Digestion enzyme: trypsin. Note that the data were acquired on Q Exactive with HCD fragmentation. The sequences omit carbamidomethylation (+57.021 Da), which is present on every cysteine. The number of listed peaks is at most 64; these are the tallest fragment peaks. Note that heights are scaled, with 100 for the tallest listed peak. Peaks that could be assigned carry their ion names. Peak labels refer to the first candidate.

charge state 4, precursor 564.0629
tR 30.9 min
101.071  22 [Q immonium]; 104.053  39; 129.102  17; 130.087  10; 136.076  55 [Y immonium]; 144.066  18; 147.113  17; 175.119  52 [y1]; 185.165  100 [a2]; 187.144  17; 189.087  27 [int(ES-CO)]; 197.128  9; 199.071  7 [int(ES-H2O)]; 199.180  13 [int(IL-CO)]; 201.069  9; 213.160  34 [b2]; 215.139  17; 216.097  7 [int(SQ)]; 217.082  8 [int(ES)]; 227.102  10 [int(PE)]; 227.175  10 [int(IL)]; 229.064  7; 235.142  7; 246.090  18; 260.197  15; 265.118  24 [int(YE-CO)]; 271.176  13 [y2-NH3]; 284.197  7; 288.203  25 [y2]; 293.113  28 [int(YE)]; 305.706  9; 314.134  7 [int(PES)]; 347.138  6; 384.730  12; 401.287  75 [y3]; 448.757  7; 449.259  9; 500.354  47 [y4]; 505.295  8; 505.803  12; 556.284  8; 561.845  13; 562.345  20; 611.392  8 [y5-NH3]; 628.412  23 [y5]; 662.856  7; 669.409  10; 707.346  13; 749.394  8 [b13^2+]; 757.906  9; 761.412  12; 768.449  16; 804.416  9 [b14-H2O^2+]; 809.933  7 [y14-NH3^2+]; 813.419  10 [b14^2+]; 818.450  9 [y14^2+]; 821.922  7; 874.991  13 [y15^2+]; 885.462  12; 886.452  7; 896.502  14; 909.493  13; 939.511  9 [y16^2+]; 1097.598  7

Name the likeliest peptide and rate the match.
LVYEISVRHPESSQQVILR (high)

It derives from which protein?
Albumin 1 (alb1, P21848), residues 350 to 368; it is shared, with other genes numbering 1.

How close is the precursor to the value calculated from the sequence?
The theoretical value, m/z 564.0642, yields a relative error of -2.3 ppm.

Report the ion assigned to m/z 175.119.
The peak at m/z 175.119 is the ion y1, which here means the last residue (R), charge 1+.

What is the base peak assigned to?
The ion at m/z 185.165 is a2, corresponding to the first 2 residues (LV), charge 1+, minus CO.